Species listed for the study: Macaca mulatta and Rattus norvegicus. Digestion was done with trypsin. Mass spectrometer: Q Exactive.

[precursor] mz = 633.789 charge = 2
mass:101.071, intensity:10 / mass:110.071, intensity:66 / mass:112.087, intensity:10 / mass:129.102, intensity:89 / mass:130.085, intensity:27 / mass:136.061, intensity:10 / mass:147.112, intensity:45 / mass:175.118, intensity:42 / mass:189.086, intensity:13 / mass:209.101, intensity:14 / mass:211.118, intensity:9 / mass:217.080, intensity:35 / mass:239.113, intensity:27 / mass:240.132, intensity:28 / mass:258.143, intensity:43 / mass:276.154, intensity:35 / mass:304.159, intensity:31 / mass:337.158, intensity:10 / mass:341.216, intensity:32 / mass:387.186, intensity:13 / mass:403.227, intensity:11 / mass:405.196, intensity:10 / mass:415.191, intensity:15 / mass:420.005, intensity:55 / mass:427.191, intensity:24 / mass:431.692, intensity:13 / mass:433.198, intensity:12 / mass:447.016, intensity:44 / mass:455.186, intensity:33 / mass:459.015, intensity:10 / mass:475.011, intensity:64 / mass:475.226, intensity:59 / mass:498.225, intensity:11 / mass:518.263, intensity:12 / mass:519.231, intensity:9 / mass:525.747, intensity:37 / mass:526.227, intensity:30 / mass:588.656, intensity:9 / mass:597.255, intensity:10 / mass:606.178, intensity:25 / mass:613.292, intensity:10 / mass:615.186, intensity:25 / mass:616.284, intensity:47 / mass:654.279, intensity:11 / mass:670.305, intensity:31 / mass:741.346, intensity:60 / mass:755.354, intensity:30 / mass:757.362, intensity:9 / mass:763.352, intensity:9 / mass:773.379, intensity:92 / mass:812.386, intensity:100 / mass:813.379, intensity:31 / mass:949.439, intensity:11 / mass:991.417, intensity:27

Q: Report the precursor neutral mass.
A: 1265.563 Da, calculated as (m/z − 1.00728) × 2.

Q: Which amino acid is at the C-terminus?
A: Lysine [K].

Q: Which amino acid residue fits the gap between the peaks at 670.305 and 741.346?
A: gap=71.041; residue=alanine (A); residue mass=71.037

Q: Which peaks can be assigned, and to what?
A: 147.112 y1, 276.154 y2, 405.196 y3, 613.292 y5, 670.305 y6, 741.346 y7, 812.386 y8, 949.439 y9, 475.226 y9^2+, 525.747 y10^2+, 217.080 b2, 455.186 b4, 526.227 b5, 597.255 b6, 654.279 b7, 431.692 b9^2+, 991.417 b10, 129.102 y1-18, 130.085 y1-17, 258.143 y2-18, 387.186 y3-18, 189.086 a2, 427.191 a4, 498.225 a5, 209.101 int. HA, 211.118 int. TH-28, 239.113 int. TH, 337.158 int. HAAG, 110.071 imm H

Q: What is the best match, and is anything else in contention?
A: SETHAAGHAEEK
Estimated confidence: 99%